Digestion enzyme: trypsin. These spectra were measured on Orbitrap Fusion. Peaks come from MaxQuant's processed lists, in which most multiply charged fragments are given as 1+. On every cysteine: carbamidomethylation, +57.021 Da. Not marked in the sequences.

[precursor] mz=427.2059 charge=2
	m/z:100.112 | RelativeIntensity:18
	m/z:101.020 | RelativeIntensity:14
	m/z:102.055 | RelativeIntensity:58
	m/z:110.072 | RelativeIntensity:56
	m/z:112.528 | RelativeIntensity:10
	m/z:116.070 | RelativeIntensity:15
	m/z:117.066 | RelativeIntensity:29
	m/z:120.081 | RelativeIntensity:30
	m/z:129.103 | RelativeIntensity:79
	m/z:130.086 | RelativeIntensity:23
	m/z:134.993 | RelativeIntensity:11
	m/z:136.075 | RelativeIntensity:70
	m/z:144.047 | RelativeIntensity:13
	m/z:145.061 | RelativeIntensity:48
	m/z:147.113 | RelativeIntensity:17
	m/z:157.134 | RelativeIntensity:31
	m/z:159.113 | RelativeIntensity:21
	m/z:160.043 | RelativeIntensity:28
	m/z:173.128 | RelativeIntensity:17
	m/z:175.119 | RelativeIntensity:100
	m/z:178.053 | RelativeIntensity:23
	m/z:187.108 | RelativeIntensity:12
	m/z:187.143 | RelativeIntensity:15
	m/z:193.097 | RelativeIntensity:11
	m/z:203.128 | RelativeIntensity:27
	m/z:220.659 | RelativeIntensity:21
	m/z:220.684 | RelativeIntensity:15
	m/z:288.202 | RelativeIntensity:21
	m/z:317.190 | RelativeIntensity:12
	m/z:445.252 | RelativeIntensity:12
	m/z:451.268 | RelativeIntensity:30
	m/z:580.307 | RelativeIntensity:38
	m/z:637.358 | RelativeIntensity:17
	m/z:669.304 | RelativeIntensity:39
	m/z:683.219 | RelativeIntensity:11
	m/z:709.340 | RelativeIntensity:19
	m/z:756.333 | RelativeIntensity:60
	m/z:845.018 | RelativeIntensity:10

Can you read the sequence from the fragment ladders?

Precursor record: m/z 427.2059 | charge 2+ | neutral mass 852.397 Da.

The y-ion series, read from the C-terminus, with a start of 19.018 (water plus a proton):
y1 175.119: +156.101 = R
y2 288.202: +113.083 = L/I
y3 451.268: +163.066 = Y
y4 580.307: +129.039 = E
y5 709.340: +129.033 = E
Subtract the last y ion from the whole peptide (MH+): 144.06 = a gap that may be G + S (this step gives no order)

Putting the steps together: {144.06}EEYLR. This is not a full sequence. L stands for leucine or isoleucine, which have the same mass.

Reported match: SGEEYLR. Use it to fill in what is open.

Gap 144.06 -> SG (144.053)
The whole peptide comes to 852.398 Da, against 852.397 measured.

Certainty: confident, 98%
Peaks accounted for:
102.055: E immonium
117.066: a2
136.075: Y immonium
145.061: b2
175.119: y1
288.202: y2
451.268: y3
580.307: y4
709.340: y5